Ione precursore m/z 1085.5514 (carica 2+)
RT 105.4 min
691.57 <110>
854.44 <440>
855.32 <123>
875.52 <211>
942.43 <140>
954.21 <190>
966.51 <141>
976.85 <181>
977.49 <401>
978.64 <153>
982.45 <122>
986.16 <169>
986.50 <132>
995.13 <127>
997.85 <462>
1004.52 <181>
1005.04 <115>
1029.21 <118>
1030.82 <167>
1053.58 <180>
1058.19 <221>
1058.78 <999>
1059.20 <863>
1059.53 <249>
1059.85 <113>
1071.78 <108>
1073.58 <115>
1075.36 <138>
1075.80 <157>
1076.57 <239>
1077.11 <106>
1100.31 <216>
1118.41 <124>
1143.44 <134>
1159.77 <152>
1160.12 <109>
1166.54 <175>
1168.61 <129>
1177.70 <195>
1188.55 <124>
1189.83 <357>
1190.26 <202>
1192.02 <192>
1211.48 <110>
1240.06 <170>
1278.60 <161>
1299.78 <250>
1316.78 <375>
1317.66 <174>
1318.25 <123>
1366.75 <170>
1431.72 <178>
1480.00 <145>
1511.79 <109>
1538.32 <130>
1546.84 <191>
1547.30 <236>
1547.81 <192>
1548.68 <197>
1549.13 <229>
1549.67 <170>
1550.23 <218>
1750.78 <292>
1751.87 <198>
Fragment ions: 691.57: y7, 875.52: y9, 1004.52: y10, 1188.55: y12, 1316.78: y13, 1431.72: y14, 1750.78: y17, 854.44: b5, 982.45: b6, 1053.58: b7, 1166.54: b8, 1366.75: b10, 1278.60: b9-17, 1076.57: p-18^2, 855.32: b5 iso1, 1317.66: y13 iso1, 1751.87: y17 iso1
Best match: (+304.21)-DTMSDQALEALSASLGTR (99%)
Modifications: a TMTpro tag on the N-terminus | Monoisotopic mass: 2169.0908 Da | Error: -1.2 ppm | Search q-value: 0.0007

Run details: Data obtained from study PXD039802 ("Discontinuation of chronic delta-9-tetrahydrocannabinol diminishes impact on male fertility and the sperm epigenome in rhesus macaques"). The sample analysed here came from Macaca mulatta. Sample details: run type: fraction series; material: seminal fluid; mixed conditions: pre-THC, moderate THC, heavy THC and post-discontinuation samples plus pooled reference. Enzyme used for proteolysis: trypsin. Data were collected on Orbitrap Fusion. Fragment masses are of low resolution, good to about 0.5 m/z.